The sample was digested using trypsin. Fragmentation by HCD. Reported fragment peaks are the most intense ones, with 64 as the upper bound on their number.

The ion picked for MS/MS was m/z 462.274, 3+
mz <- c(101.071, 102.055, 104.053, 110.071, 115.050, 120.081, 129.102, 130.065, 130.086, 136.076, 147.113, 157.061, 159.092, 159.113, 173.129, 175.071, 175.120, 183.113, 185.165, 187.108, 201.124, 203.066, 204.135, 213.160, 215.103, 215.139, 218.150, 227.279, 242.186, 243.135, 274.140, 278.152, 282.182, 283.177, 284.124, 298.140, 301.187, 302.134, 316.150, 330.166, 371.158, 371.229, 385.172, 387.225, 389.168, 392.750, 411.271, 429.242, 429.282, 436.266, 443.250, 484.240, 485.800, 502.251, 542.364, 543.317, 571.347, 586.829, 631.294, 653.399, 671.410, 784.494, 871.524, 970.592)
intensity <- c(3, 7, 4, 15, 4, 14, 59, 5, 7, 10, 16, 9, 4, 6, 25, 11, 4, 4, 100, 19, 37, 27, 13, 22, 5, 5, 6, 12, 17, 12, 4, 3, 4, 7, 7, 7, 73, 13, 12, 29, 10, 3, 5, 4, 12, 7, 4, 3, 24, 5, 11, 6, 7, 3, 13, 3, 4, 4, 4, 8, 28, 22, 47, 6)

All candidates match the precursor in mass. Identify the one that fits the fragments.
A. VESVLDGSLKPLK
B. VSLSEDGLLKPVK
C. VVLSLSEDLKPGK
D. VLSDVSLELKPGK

Option D, VLSDVSLELKPGK.

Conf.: 0.99
Peaks accounted for: 185.165 (a2), 301.187 (y3), 129.102 (y1-H2O), 871.524 (y8), 201.124 (internal LS), 330.166 (internal SLE), 671.410 (y6), 203.066 (internal SD), 173.129 (internal LS-CO), 429.282 (y4), 784.494 (y7), 213.160 (b2), 187.108 (y2-NH3), 242.186 (internal LK), 147.113 (y1), 302.134 (internal SDV), 204.135 (y2), 542.364 (y5), 243.135 (internal LE), 316.150 (internal LSD), 389.168 (internal SDVS), 175.071 (internal SD-CO), 443.250 (internal SLEL), 653.399 (y6-H2O), 298.140 (internal LSD-H2O), 130.086 (y1-NH3), 392.750 (y7^2), 485.800 (y9^2), 284.124 (internal SDV-H2O), 102.055 (immonium E), 283.177 (y3-H2O), 970.592 (y9), 436.266 (y8^2), 215.139 (internal LE-CO), 215.103 (internal DV), 586.829 (y11^2), 282.182 (b3-H2O), 183.113 (internal LS-H2O), 411.271 (y4-H2O), 371.229 (internal ELK), 543.317 (y10^2)